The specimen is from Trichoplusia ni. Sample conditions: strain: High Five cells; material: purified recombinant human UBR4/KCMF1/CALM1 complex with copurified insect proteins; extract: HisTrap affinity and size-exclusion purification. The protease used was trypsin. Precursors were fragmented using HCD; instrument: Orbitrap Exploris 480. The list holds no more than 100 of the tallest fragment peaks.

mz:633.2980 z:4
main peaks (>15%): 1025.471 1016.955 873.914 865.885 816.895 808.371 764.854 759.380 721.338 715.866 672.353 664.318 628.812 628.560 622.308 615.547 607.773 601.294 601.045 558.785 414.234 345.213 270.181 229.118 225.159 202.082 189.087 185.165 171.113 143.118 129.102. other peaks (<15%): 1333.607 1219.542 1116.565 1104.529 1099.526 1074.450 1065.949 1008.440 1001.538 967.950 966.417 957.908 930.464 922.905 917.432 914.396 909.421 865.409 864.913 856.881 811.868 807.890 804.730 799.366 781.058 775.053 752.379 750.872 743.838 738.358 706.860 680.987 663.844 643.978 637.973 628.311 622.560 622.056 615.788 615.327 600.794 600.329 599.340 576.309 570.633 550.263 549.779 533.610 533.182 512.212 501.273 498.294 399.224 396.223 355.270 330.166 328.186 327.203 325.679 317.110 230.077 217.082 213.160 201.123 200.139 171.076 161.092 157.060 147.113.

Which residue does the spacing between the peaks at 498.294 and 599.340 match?
They sit 101.046 apart, and that matches threonine (T) (residue mass 101.048).

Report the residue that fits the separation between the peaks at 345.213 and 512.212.
That is a gap of 166.999, so it matches serine (S) with phosphorylation (residue mass 166.998).

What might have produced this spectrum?
VAVLDTSNDSSNLDSSREKS(+79.97)PTK (prob. 0.95)

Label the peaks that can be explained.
{"y(1)": 147.113, "y(3)": 345.213, "y(4)": 512.212, "y(9)": 1099.526, "y(9)²⁺": 550.263, "y(10)²⁺": 607.773, "y(11)²⁺": 664.318, "y(12)²⁺": 721.338, "y(13)²⁺": 764.854, "y(14)²⁺": 808.371, "y(15)²⁺": 865.885, "y(16)²⁺": 922.905, "y(17)²⁺": 966.417, "y(18)²⁺": 1016.955, "y(19)²⁺": 1074.450, "b(2)": 171.113, "b(3)": 270.181, "b(5)": 498.294, "b(6)": 599.340, "y(1)-H2O": 129.102, "y(3)-H2O": 327.203, "y(3)-NH3": 328.186, "y(4)-H3PO4": 414.234, "y(9)-H3PO4": 1001.538, "y(9)-H3PO4²⁺": 501.273, "y(10)-H3PO4": 1116.565, "y(10)-H3PO4²⁺": 558.785, "y(11)-H3PO4²⁺": 615.327, "y(12)-H3PO4²⁺": 672.353, "y(13)-H3PO4²⁺": 715.866, "y(14)-H3PO4²⁺": 759.380, "y(14)-H2O²⁺": 799.366, "y(15)-H3PO4²⁺": 816.895, "y(15)-H2O²⁺": 856.881, "y(16)-H3PO4²⁺": 873.914, "y(16)-NH3²⁺": 914.396, "y(17)-H3PO4²⁺": 917.432, "y(17)-NH3²⁺": 957.908, "y(18)-H3PO4²⁺": 967.950, "y(18)-NH3²⁺": 1008.440, "y(19)-H3PO4²⁺": 1025.471, "y(19)-NH3²⁺": 1065.949, "a(2)": 143.118, "int. TS-CO": 161.092, "int. TS-H2O": 171.076, "int. VL-CO": 185.165, "int. TS": 189.087, "int. LD-CO": 201.123, "int. SN": 202.082, "int. VL": 213.160, "int. DT": 217.082, "int. LD": 229.118, "int. ND": 230.077, "int. SND": 317.110, "int. LDT": 330.166, "int. AVLD": 399.224}

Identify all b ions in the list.
b2, b3, b5 and b6.